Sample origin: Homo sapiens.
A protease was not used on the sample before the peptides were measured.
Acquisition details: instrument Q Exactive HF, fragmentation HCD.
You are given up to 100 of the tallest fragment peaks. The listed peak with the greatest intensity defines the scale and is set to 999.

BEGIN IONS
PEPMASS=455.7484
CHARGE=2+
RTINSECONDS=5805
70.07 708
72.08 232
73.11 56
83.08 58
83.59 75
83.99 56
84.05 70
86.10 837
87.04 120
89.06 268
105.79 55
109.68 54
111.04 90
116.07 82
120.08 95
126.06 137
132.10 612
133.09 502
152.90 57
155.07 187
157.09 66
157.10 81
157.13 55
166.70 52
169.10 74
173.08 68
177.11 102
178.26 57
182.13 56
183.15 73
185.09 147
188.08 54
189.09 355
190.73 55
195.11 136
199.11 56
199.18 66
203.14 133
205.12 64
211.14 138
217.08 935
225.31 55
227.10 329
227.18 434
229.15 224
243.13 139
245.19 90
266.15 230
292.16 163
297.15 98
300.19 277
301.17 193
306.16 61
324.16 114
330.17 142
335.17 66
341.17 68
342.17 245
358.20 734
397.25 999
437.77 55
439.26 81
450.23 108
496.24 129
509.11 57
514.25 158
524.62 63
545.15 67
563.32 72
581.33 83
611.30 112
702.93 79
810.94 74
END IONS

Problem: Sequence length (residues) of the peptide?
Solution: Peptide length = 9 residues.

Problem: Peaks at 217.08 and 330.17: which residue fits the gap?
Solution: Gap 113.09: leucine or isoleucine (L/I), residue mass 113.08.

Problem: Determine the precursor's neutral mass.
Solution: With 1.00728 as the proton mass, (m/z − 1.00728) × 2 = 909.482 Da.

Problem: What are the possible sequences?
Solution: SELPSPPAL (confidence 90%); or ELSPSPPAL (confidence 10%)

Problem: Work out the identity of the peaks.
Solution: 70.07 is imm P | 84.05 is imm E-H2O | 86.10 is imm L/I | 132.10 is y1 | 157.10 is PS-CO internal | 169.10 is PA internal | 183.15 is LP-CO internal | 185.09 is PS internal | 189.09 is a2 | 195.11 is PP internal | 203.14 is y2 | 211.14 is LP internal | 217.08 is b2 | 243.13 is EL internal | 266.15 is PPA internal | 300.19 is y3 | 330.17 is b3 | 397.25 is y4 | 450.23 is PSPPA internal | 496.24 is b5-H2O | 514.25 is b5 | 563.32 is y6-H2O | 581.33 is y6 | 611.30 is b6